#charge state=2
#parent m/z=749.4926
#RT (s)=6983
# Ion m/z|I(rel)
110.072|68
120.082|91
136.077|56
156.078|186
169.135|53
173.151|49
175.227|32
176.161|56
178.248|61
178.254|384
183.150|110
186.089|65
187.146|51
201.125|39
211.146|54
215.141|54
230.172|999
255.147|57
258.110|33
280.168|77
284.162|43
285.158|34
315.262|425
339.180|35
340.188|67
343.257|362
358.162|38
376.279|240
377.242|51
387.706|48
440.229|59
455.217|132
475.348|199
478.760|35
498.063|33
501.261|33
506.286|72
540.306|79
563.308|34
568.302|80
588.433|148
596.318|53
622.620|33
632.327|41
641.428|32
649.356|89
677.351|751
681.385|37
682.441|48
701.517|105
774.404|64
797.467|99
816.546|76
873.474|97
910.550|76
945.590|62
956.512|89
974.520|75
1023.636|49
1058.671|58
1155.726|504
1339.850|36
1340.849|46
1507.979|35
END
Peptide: [TMT6plex]-IPLQ[Deamidated]DLIVK[TMT6plex] (99%)
Calculated monoisotopic mass: 1496.9584 Da | Bonds covered: 8 of 8 | Taxon: Desulfitobacterium hafniense | Measured neutral mass: 1496.971 Da | Order taken from the database: none
Fragment assignments: [(230.17, "tag ion"), (315.26, "a1"), (340.19, "internal PLQ[Deamidated]"), (343.26, "b1"), (358.16, "internal LQ[Deamidated]D"), (376.28, "y1"), (455.22, "internal PLQ[Deamidated]D"), (475.35, "y2"), (568.30, "internal PLQ[Deamidated]DL"), (588.43, "y3"), (681.39, "internal PLQ[Deamidated]DLI"), (682.44, "b4"), (701.52, "y4"), (797.47, "b5"), (816.55, "y5"), (910.55, "b6"), (945.59, "y6"), (1023.64, "b7"), (1058.67, "y7"), (1155.73, "y8")]

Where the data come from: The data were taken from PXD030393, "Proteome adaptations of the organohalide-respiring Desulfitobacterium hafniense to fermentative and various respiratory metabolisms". The specimen is from Desulfitobacterium hafniense DCB-2. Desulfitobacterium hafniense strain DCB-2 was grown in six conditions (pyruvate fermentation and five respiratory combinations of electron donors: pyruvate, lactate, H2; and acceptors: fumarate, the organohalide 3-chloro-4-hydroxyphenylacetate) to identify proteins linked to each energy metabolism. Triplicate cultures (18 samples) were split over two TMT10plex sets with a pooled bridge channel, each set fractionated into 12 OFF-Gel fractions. Sample details: strain: DCB-2; material: cells; extract: OFF-Gel peptide fraction; fraction: 02. The proteins underwent trypsin digestion. The measurements used Orbitrap Fusion Lumos as the mass spectrometer and HCD for fragmentation.